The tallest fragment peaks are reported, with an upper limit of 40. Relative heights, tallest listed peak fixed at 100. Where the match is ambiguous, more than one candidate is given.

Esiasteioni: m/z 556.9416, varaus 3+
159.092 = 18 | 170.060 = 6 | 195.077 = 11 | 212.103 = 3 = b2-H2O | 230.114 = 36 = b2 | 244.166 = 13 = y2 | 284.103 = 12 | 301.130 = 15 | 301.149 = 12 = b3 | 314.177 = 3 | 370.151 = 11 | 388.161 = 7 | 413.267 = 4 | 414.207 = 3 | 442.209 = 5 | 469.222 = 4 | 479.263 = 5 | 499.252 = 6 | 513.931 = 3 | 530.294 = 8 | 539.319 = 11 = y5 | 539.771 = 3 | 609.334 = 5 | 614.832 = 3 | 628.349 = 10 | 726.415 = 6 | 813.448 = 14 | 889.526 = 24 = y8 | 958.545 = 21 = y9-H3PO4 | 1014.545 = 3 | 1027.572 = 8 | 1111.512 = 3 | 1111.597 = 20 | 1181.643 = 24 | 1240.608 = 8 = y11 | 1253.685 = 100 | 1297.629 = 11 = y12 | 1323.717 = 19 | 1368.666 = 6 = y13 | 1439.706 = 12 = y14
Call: TQAAGPSS[Phospho]PPRPPTPK (high, 90%)
Modifications: phosphorylation on S8
Mass error: -0.2 ppm
Cleavages seen: 7 of 15
Protein's organism: Mus musculus
Residues the ladder does not order: T1-Q2, P6-S8, P9-R11, P12-T14, P15-K16

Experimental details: Organism: Mus musculus. The proteins were cleaved with trypsin. The instrument in this experiment was Q Exactive HF. The peak lists were processed by MaxQuant, which moves fragments of known charge to their 1+ m/z.